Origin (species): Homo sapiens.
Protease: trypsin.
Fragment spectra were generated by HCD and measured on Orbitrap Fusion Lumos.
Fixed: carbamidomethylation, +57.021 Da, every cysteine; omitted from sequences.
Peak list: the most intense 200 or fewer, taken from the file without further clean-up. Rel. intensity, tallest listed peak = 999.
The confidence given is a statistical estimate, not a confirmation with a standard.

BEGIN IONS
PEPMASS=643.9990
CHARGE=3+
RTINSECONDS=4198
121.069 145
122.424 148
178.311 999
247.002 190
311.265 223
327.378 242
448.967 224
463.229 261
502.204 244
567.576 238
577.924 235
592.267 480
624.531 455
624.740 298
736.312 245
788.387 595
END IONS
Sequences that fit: {"QMSGAQIKIANPVEGSSGR": "60%"}
Assignments: y5 at 463.229 | y6 at 592.267 | y8 at 788.387